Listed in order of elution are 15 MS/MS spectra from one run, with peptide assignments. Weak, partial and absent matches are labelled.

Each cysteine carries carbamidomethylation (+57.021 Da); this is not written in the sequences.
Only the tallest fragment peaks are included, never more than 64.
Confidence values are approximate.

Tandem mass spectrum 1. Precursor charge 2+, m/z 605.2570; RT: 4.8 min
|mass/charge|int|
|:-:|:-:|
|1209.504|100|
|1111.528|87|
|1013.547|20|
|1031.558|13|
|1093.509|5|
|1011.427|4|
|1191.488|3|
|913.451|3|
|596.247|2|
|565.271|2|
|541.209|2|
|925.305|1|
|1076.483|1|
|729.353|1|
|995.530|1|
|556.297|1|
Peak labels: 1209.50 (p+); 596.25 (p-H2O++); 541.21 (y8++); 925.31 (y7+)
Candidate: KRS(+79.97)ISES(+79.97)SR, probability 0.20; or KRS(+79.97)ISESS(+79.97)R, probability 0.20; or KRSIS(+79.97)ES(+79.97)SR, probability 0.15; or KRSIS(+79.97)ESS(+79.97)R, probability 0.15; or anything else, probability 0.30
Same sequence; the site is what is uncertain.

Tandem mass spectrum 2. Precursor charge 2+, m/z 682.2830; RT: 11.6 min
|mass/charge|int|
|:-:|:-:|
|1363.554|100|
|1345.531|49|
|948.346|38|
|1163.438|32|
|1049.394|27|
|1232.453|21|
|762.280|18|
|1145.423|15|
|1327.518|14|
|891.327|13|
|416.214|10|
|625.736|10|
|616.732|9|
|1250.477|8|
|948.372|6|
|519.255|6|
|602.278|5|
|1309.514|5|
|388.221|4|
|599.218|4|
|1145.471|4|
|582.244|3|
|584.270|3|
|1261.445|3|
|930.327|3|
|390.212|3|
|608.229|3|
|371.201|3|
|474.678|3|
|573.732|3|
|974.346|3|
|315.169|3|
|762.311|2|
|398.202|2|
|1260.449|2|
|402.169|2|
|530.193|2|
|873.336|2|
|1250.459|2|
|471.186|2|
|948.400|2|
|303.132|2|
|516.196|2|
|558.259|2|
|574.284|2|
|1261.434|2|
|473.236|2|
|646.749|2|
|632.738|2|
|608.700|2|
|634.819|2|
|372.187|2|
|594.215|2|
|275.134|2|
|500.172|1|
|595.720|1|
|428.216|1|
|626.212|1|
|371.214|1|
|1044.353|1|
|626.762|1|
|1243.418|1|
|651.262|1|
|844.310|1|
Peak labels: 1363.55 (p+); 948.35 (y7+); 1163.44 (y9+); 1049.39 (y8+); 1232.45 (y10-H2O+); 762.28 (y5+); 1145.42 (y9-H2O+); 891.33 (y6+); 416.21 (b4+); 625.74 (y10++); 616.73 (y10-H2O++); 1250.48 (y10+); 519.26 (y4+); 602.28 (b6+); 388.22 (a4+); 584.27 (b6-H2O+); 930.33 (y7-H2O+); 390.21 (y3+); 474.68 (y7++); 974.35 (b8+); 315.17 (b3+); 398.20 (b4-H2O+); 303.13 (int(SNT)); 516.20 (y8-H2O++); 574.28 (a6+); 473.24 (b5+); 1044.35 (b9-NH3+)
Candidate: LSNTGEY(+79.97)ESQR, probability 0.99
Modifications: phosphorylation on Y7 | Precursor mass error: +4.5 ppm | Intensity explained: 71%

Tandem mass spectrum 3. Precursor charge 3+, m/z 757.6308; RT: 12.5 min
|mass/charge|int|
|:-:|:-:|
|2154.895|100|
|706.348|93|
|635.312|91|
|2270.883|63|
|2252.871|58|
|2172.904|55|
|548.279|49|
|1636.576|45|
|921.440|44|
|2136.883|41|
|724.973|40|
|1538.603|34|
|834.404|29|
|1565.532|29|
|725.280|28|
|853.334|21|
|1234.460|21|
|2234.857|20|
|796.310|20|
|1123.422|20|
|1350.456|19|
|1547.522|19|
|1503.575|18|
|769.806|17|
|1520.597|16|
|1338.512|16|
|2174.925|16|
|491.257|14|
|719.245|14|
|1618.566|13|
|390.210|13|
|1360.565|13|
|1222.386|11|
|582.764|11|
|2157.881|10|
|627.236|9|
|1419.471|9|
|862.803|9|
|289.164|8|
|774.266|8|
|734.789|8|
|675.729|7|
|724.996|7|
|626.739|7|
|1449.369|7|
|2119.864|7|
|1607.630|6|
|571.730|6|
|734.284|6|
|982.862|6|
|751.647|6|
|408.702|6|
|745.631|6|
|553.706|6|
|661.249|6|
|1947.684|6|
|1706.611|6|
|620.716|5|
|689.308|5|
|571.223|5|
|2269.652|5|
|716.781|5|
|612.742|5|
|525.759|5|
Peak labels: 706.35 (y8+); 635.31 (y7+); 2270.88 (p+); 548.28 (y6+); 1636.58 (b15+); 921.44 (y10+); 724.97 (p-H3PO4+++); 1538.60 (b15-H3PO4+); 834.40 (y9+); 1565.53 (b14+); 853.33 (b8+); 796.31 (b7+); 1350.46 (b12+); 1547.52 (b14-H2O+); 769.81 (b15-H3PO4++); 491.26 (y5+); 719.25 (b13++); 1618.57 (b15-H2O+); 390.21 (y4+); 1222.39 (b11+); 582.76 (y12++); 627.24 (b12-H3PO4++ iso1); 1419.47 (b13-H2O+); 289.16 (y3+); 774.27 (b14-H2O++); 734.79 (b14-H3PO4++ iso1); 675.73 (b12++); 626.74 (b12-H3PO4++); 734.28 (b14-H3PO4++); 982.86 (b19-H2O++); 408.70 (y9-H2O++)
Candidate: HLDGEEDGS(+79.97)SDQSQASGTTGGR, probability 0.75; or HLDGEEDGSS(+79.97)DQSQASGTTGGR, probability 0.25
Same sequence; the site is what is uncertain.

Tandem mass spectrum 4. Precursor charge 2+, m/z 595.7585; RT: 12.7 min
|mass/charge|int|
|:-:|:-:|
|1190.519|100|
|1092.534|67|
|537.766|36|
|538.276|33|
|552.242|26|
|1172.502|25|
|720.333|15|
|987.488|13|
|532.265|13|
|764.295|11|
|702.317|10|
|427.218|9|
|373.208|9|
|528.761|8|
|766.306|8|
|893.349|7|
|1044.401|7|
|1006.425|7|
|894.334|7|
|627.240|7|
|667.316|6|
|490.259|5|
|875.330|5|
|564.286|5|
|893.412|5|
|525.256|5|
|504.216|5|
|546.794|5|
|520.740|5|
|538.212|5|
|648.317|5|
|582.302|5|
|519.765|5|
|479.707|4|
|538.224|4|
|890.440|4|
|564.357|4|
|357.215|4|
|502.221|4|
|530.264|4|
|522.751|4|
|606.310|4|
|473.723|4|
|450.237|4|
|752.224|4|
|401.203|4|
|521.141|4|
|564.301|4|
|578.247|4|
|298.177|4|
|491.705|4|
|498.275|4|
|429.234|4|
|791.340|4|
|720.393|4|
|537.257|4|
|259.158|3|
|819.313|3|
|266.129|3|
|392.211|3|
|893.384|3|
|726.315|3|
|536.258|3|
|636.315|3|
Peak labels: 552.24 (y9++); 720.33 (b7-H3PO4+); 764.30 (y6+); 427.22 (b4+); 373.21 (y3+); 893.35 (y7+); 1044.40 (b9+); 1006.43 (y8+); 627.24 (y5+); 875.33 (y7-H2O+); 564.29 (b5+); 473.72 (b9-H3PO4++); 298.18 (b3+)
Candidate: SPLEHSS(+79.97)PEK, probability 0.60; or SPLEHS(+79.97)SPEK, probability 0.40
Same sequence; the site is what is uncertain.

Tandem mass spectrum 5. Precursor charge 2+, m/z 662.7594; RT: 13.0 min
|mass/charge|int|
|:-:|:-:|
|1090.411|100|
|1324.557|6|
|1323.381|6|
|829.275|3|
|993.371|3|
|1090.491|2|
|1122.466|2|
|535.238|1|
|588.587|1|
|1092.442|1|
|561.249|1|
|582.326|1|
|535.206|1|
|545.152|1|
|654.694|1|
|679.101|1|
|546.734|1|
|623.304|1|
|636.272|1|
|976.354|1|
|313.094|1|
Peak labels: 1090.41 (y9+); 993.37 (y8+); 535.24 (y5+)
Candidate: AYPY(+79.97)SQTGDDK, probability 0.85; or AYPYS(+79.97)QTGDDK, probability 0.05
Same sequence; the site is what is uncertain.
Modifications: phosphorylation on Y4 | Precursor mass error: +1.7 ppm | Intensity explained: 76%

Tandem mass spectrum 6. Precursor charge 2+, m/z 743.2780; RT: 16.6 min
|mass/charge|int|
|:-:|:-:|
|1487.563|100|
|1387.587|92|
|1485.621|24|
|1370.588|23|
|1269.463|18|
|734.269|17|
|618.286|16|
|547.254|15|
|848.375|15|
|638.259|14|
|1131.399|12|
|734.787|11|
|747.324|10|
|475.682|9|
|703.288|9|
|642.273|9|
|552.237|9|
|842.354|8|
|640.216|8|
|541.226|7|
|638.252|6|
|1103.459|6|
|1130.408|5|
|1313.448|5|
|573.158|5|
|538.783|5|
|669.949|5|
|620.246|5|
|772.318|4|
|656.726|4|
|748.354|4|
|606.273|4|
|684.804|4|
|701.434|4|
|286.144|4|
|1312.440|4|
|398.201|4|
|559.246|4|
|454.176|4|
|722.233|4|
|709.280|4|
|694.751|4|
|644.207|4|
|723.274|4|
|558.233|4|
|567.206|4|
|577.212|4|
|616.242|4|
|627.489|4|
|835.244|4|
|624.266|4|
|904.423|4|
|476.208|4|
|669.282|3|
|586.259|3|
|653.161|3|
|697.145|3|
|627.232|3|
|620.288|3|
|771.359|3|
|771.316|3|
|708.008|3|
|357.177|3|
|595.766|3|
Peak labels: 1269.46 (y9+); 734.27 (p-H2O++); 475.68 (y6++); 606.27 (y4+); 586.26 (y9-H3PO4++)
Candidate: SEGFDT(+79.97)YRCDR, probability 0.55; or SEGFDTY(+79.97)RCDR, probability 0.35
Same sequence; the site is what is uncertain.

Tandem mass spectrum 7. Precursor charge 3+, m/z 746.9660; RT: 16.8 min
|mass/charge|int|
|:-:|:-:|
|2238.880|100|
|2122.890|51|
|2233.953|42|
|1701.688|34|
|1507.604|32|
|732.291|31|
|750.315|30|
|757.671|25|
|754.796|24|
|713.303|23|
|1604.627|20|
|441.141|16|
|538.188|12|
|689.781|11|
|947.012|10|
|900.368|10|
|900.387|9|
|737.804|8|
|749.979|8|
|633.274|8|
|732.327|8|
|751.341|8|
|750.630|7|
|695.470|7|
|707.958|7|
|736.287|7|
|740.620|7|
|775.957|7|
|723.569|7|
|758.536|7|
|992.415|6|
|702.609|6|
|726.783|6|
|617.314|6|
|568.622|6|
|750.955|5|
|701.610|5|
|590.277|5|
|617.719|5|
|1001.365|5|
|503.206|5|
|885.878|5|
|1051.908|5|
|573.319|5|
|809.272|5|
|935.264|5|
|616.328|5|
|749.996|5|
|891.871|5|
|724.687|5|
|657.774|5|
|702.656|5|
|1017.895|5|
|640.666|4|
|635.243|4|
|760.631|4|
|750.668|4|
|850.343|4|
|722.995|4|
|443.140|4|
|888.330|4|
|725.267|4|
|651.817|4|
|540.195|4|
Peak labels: 2238.88 (p+); 1701.69 (b16+); 1507.60 (b14+); 732.29 (y7+); 1604.63 (b15+); 441.14 (y4+); 538.19 (y5+); 689.78 (b13++); 635.24 (y6+); 725.27 (b7-H2O+)
Candidate: DHM(+15.99)NASAQGHSPEEPPPPSS(+79.97)A, probability 0.45; or DHM(+15.99)NASAQGHSPEEPPPPS(+79.97)SA, probability 0.45
Same sequence; the site is what is uncertain.

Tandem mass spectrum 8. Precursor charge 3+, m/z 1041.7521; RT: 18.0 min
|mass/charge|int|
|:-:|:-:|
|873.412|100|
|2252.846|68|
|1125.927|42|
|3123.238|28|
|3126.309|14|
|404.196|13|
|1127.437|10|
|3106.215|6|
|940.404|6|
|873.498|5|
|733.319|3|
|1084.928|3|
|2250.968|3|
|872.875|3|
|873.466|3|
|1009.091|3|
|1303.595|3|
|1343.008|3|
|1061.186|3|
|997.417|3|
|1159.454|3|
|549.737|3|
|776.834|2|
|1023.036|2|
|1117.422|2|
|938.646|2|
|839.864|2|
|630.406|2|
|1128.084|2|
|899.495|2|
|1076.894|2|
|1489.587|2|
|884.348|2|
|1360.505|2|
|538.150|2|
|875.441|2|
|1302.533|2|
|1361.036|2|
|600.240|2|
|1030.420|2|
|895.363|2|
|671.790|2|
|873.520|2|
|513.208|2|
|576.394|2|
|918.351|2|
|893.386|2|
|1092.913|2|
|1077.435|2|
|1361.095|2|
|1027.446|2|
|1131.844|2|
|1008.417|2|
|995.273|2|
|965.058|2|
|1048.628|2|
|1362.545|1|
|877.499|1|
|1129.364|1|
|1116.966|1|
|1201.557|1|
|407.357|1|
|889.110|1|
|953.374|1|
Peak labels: 3123.24 (p+); 404.20 (y3+); 940.40 (b10+); 872.88 (b19-H3PO4++); 1009.09 (p-H3PO4+++); 1360.51 (b28++); 600.24 (b6+); 671.79 (b15-NH3++); 513.21 (b5+); 918.35 (y17++); 1027.45 (b11+); 953.37 (y18-NH3++)
Candidate: HSSNSSSGPVSSSSATQSS(+79.97)SSDVDSDATPCK, probability 0.20; or HSSNSSSGPVSSSSATQS(+79.97)SSSDVDSDATPCK, probability 0.15; or HSSNSSSGPVSSSSAT(+79.97)QSSSSDVDSDATPCK, probability 0.05; or anything else, probability 0.60
Same sequence; the site is what is uncertain.

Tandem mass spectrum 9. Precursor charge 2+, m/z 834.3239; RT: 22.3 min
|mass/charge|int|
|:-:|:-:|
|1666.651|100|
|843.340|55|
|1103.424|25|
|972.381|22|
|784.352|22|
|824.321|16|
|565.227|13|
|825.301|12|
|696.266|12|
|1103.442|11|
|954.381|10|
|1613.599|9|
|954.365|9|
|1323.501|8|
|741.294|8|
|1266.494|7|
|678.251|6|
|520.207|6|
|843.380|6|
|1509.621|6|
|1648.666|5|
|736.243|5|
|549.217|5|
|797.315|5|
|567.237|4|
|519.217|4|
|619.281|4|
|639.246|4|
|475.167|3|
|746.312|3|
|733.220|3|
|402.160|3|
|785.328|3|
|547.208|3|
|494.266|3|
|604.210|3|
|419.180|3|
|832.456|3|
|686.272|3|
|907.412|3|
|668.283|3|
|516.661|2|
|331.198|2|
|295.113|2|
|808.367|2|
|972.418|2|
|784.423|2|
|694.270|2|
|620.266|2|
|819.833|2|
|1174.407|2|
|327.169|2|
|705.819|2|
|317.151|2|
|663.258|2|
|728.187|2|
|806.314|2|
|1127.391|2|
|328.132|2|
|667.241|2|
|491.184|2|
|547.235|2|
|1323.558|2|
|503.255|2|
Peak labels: 843.34 (y6+); 1103.42 (y8+); 972.38 (y7+); 565.23 (b6+); 825.30 (b8+); 696.27 (b7+); 954.37 (y7-H2O+); 1323.50 (y10+); 741.29 (y12++); 1266.49 (y9+); 678.25 (b7-H2O+); 797.32 (y13-NH3++); 402.16 (b5+); 785.33 (p-H3PO4++); 547.21 (b6-H2O+); 503.26 (y4+)
Candidate: GESAGYMEPY(+79.97)EAQR, probability 0.99
Modifications: phosphorylation on Y10 | Precursor mass error: -0.1 ppm | Intensity explained: 40%

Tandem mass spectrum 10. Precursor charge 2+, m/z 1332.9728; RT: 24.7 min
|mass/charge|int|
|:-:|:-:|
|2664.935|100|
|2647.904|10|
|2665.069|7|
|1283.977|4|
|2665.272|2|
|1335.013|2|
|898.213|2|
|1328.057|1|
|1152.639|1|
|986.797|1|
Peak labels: 2664.94 (p+); 1283.98 (p-H3PO4++)
Candidate: CQTAEADSES(+79.97)DHEVPEPES(+79.97)EMK, probability 0.20; or CQTAEADS(+79.97)ESDHEVPEPES(+79.97)EMK, probability 0.20; or CQT(+79.97)AEADSESDHEVPEPES(+79.97)EMK, probability 0.10; or CQTAEADS(+79.97)ES(+79.97)DHEVPEPESEMK, probability 0.05; or anything else, probability 0.45
Same sequence; the site is what is uncertain.

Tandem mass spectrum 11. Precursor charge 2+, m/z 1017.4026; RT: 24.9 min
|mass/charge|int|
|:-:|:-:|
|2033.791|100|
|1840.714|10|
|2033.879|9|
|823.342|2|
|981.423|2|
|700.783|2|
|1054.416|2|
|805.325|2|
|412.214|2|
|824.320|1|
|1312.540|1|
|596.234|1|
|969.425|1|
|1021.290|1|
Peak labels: 2033.79 (p+); 1054.42 (y8+); 824.32 (y6+)
Candidate: GHPAGGEENMTETDAFY(+79.97)K, probability 0.45; or GHPAGGEENMTET(+79.97)DAFYK, probability 0.10; or anything else, probability 0.45
Same sequence; the site is what is uncertain.

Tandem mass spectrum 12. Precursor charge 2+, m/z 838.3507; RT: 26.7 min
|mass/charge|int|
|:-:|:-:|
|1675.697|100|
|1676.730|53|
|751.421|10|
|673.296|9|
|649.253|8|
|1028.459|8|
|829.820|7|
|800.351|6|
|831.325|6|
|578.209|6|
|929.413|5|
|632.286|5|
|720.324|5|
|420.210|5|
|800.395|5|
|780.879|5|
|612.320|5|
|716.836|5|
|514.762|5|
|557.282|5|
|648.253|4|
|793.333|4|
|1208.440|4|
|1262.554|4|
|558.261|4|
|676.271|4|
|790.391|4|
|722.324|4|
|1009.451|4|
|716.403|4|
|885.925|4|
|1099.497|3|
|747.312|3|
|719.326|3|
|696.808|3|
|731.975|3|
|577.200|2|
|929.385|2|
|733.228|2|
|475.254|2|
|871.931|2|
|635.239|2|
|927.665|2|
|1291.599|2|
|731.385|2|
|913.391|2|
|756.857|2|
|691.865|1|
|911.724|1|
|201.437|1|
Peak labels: 1675.70 (p+); 1028.46 (y8+); 800.35 (y6+); 420.21 (y3+); 716.84 (y12++); 648.25 (b5+); 1262.55 (y10+); 1099.50 (y9+); 747.31 (b6+); 577.20 (b4+); 929.39 (y7+)
Candidate: Y(+79.97)GIYAVENEHMNR, probability 0.90
Modifications: phosphorylation on Y1 | Precursor mass error: +0.4 ppm | Intensity explained: 41%

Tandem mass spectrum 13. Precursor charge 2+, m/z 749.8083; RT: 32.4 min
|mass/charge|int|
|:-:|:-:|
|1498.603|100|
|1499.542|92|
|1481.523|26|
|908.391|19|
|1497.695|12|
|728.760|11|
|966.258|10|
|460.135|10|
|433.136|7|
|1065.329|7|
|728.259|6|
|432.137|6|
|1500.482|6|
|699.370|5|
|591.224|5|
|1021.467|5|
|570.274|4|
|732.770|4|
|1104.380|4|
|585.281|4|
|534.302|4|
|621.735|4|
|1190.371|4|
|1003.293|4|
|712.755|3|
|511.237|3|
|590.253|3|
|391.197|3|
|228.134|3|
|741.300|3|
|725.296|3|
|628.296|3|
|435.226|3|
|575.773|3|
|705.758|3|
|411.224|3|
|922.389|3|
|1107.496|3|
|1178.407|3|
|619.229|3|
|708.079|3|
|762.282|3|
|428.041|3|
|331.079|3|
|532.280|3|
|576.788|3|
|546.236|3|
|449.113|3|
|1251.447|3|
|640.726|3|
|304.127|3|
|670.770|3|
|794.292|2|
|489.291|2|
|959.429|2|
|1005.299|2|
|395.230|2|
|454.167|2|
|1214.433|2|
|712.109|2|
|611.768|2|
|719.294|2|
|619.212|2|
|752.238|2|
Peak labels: 1498.60 (p+); 908.39 (y7+); 460.14 (b3-H2O+); 591.22 (b4+); 1021.47 (y8+); 1104.38 (b8+); 511.24 (y8++); 741.30 (p-NH3++); 628.30 (y10++); 575.77 (y9-H2O++); 532.28 (y4+); 1251.45 (b9+); 395.23 (y3+)
Candidate: Y(+79.97)SFLCSEHFTK, probability 0.85; or anything else, probability 0.15
Modifications: phosphorylation on Y1 | Precursor mass error: +1.4 ppm | Intensity explained: 35%

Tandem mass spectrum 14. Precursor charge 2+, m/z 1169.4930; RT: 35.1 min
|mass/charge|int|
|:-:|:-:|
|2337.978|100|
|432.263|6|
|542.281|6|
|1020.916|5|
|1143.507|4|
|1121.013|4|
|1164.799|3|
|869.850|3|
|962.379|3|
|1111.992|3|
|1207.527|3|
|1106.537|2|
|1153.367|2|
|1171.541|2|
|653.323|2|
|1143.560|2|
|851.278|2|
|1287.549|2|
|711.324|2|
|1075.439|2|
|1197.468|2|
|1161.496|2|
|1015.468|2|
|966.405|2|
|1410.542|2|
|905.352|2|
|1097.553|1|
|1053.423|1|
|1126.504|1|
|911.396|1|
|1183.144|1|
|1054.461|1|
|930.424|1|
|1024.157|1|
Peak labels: 2337.98 (p+); 432.26 (y3+); 542.28 (b5+); 1143.51 (b10+); 653.32 (b6-H2O+); 1287.55 (b12+); 1075.44 (y18-H2O++); 1015.47 (b9+); 1410.54 (y12+); 1126.50 (b10-NH3+); 911.40 (b8-NH3+)
Candidate: VAELEEEQSQGSSSY(+79.97)SDWVK, probability 0.45; or VAELEEEQSQGSSS(+79.97)YSDWVK, probability 0.15; or VAELEEEQSQGSS(+79.97)SYSDWVK, probability 0.10; or VAELEEEQSQGSSSYS(+79.97)DWVK, probability 0.10; or anything else, probability 0.20
Same sequence; the site is what is uncertain.

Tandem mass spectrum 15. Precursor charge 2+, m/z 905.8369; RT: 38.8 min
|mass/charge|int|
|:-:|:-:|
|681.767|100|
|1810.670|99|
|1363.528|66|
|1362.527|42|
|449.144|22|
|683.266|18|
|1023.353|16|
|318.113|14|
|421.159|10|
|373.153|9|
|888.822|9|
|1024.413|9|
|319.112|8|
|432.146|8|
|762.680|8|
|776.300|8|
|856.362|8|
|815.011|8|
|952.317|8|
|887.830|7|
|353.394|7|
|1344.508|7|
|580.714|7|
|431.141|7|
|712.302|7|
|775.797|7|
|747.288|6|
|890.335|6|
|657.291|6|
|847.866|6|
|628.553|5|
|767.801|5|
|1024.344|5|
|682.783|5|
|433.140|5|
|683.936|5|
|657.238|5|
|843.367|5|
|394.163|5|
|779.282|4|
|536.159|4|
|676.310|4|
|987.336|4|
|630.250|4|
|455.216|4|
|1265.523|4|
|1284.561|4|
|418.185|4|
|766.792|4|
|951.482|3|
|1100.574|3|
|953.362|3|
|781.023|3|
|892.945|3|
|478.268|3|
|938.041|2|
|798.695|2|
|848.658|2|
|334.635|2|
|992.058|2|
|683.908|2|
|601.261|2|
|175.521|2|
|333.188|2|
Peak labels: 681.77 (y10++); 1810.67 (p+); 1363.53 (y10+ iso1); 1362.53 (y10+); 449.14 (b4+); 1023.35 (y7+); 318.11 (b3+); 421.16 (a4+); 776.30 (y12++ iso1); 1344.51 (y10-H2O+); 431.14 (b4-H2O+); 775.80 (y12++); 747.29 (y11++); 657.24 (b6-H2O+); 779.28 (y5+); 455.22 (int(PELD)); 766.79 (y12-H2O++)
Candidate: EMGMPELDEY(+79.97)TMER, probability 0.90
Modifications: phosphorylation on Y10 | Precursor mass error: -3.8 ppm | Intensity explained: 63%

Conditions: Organism of origin: Homo sapiens. The digesting enzyme was trypsin.